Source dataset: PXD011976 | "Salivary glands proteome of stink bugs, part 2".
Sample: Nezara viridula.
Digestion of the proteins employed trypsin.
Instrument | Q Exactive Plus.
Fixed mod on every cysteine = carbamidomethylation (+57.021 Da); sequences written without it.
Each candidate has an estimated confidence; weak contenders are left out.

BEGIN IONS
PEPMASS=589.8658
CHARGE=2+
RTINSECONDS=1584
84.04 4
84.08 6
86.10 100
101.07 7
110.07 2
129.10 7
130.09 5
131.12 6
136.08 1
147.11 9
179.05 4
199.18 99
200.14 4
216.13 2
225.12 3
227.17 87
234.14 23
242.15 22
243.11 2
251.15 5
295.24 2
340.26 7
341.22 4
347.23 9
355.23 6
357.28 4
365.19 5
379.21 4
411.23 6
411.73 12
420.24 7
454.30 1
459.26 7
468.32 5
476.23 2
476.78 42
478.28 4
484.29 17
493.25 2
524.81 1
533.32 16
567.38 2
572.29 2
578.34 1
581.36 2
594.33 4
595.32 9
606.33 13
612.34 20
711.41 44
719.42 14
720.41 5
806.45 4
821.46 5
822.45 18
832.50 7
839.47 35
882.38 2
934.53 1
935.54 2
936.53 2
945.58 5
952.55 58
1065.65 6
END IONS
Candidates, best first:
1. LLLQVQHISK (favoured)
2. LILQVQHISK (outside chance)
Assignments, assuming the first:
ion	m/z
imm Q-NH3	84.04
imm K-NH3	84.08
imm L/I	86.10
imm Q	101.07
imm H	110.07
y1-H2O	129.10
y1-NH3	130.09
y1	147.11
a2	199.18
y2-H2O	216.13
b2	227.17
y2	234.14
internal LQ	242.15
internal HI	251.15
b3	340.26
internal LQV	341.22
y3	347.23
internal LLQ	355.23
internal VQH	365.19
internal QHI	379.21
y7-H2O^2	411.23
y7-NH3^2	411.73
y7^2	420.24
internal LLQV	454.30
b4	468.32
y8^2	476.78
internal VQHI	478.28
y4	484.29
internal QVQH	493.25
y9-NH3^2	524.81
y9^2	533.32
b5	567.38
p-NH3^2	581.36
y5-H2O	594.33
y5-NH3	595.32
y5	612.34
y6	711.41
y7-H2O	821.46
y7-NH3	822.45
b7	832.50
y7	839.47
b8	945.58
y8	952.55
y9	1065.65